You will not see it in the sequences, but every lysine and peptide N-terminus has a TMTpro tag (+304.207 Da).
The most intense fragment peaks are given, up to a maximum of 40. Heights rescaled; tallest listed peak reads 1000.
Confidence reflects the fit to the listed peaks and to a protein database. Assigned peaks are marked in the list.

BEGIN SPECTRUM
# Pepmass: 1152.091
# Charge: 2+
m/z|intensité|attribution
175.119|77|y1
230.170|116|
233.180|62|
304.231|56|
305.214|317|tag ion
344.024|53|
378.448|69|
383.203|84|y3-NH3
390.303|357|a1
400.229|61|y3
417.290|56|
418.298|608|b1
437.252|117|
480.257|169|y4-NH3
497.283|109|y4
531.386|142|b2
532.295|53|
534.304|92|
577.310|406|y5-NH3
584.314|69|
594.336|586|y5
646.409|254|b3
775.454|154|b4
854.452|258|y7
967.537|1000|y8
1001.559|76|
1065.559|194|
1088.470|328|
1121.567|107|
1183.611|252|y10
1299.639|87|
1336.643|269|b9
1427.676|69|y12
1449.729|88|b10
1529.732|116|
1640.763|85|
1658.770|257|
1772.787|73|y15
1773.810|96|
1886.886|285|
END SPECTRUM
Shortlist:
#1 ILDETEDTDLPYPPPQR, confident, 99%
Formula: C96[13C]7H160N22[15N]2O35
Monoisotopic mass: 2302.1653 Da
Matched intensity: 69%
Bonds covered: 12 of 16
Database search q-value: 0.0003
Protein's organism: Mus musculus
Measured neutral mass: 2302.167 Da
Order taken from the database: E6-D7, T8-D9, P11-Y12, P15-Q16

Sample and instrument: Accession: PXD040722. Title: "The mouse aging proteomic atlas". The sample was taken from Mus musculus. Conditions of this sample: strain: C57BL/6J; genotype: wild type; mixed in run: ages 6, 15, 24 and 30 months. Digestion protease: trypsin. The instrument was Orbitrap Fusion Lumos.